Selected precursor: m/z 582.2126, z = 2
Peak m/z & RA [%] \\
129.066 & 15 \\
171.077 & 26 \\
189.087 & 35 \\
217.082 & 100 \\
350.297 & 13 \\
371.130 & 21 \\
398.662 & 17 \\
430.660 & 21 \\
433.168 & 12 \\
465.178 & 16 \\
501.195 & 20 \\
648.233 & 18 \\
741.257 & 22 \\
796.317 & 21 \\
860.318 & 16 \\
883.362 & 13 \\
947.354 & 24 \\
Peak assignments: 501.20: y4, 648.23: y5 +M[Oxidation], 860.32: y7 +PD, 430.66: y7^2, 947.35: y8 +S, 217.08: b2 +TD, 465.18: b8^2, 796.32: y7-CH4SO, 398.66: y7-CH4SO^2, 189.09: a2, 741.26: int PDM[Oxidation]HED
Putative IDs:
1. TDSPDM[Oxidation]HEDT: confident
Mods: oxidation on M6
Mass error: +1.9 ppm
Explained intensity: 76%
Backbone bonds with an ion: 5 of 9
Source protein: DET1- and DDB1-associated protein 1 (DDA1, Q9BW61)
Species: Homo sapiens
Precursor neutral mass: 1162.411 Da
Residues whose order the peaks leave open: T1-D2, P4-D5, H7-E8, D9-T10

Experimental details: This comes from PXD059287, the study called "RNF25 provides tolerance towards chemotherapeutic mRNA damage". Organism: Homo sapiens. Recorded for this sample: strain: HAP1; material: cells; dose: 5 µM; time: 4 hours; extract: diGly (ubiquitin remnant) peptide enrichment. Digestion enzyme: trypsin. Spectra from Q Exactive Plus, fragmentation method HCD.